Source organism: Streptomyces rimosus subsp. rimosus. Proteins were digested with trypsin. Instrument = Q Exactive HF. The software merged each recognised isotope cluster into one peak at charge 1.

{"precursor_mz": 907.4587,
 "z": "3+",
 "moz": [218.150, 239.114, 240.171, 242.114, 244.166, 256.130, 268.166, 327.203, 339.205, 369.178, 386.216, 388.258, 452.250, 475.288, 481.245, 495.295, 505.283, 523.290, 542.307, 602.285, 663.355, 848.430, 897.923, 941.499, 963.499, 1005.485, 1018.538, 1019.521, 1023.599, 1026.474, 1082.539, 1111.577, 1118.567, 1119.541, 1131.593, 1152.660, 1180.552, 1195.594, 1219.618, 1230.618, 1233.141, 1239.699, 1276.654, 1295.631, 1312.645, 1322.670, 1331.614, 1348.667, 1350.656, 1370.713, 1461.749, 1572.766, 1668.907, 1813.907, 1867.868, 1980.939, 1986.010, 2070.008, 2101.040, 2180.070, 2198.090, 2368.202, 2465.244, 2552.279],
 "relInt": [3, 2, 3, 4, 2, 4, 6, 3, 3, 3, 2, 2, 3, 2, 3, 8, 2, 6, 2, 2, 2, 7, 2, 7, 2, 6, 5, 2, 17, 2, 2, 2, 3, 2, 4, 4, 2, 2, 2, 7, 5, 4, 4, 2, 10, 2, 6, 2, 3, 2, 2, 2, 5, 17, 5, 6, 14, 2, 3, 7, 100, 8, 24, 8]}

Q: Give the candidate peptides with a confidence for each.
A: APSPGIPDAMDRPHFIGIGGAGMSGIAK
P(correct): 0.99

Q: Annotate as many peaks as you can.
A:
218.150: y2
242.114: internal SPG
256.130: b3
268.166: internal PGI
388.258: y4
452.250: internal PSPGI
475.288: y5
495.295: a6
505.283: b6-H2O
523.290: b6
663.355: y7
848.430: y10
1018.538: y12
1233.141: y25++
1276.654: y26++
1668.907: y17
1986.010: y20
2101.040: y21
2180.070: y22-H2O
2198.090: y22
2368.202: y24
2465.244: y25
2552.279: y26

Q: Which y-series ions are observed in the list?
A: y2, y4, y5, y7, y10, y12, y17, y20, y21, y22, y24, y25 and y26.

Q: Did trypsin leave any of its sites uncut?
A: None were missed.

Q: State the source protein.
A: UDP-N-acetylmuramate--L-alanine ligase (murC, A0ABY3YWV4), residues 2 to 29.

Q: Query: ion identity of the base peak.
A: The annotation at m/z 2198.090 is y22, which stands for the last 22 residues (PDAMDRPHFIGIGGAGMSGIAK), charge 1+.